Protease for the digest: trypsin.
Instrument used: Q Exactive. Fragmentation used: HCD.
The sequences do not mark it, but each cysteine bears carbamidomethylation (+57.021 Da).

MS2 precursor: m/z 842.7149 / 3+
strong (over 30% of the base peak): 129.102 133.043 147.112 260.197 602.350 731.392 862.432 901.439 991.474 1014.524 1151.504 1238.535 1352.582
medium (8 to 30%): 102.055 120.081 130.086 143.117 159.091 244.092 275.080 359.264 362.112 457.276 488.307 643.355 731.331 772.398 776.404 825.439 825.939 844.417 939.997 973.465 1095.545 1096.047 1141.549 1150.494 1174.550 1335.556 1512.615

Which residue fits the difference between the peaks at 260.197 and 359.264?
A gap of 99.067 fits valine (V), residue mass 99.068.

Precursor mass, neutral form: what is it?
It comes to 2525.123 Da, via (m/z − 1.00728) × 3.

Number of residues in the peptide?
It has 21 residues.

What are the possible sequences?
GLKGTWEELCNSCEMENEVLK (almost certain, 99%)

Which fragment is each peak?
{"147.112": "y1", "260.197": "y2", "359.264": "y3", "488.307": "y4", "602.350": "y5", "731.392": "y6", "862.432": "y7", "991.474": "y8", "1151.504": "y9", "1238.535": "y10", "1352.582": "y11", "1512.615": "y12", "457.276": "b5", "643.355": "b6", "772.398": "b7", "901.439": "b8", "1014.524": "b9", "1174.550": "b10", "129.102": "y1-H2O", "130.086": "y1-NH3", "844.417": "y7-H2O", "973.465": "y8-H2O", "1335.556": "y11-NH3", "143.117": "a2", "244.092": "EN internal", "275.080": "CN internal", "362.112": "CNS internal", "102.055": "imm. E", "133.043": "imm. C(cam)", "159.091": "imm. W"}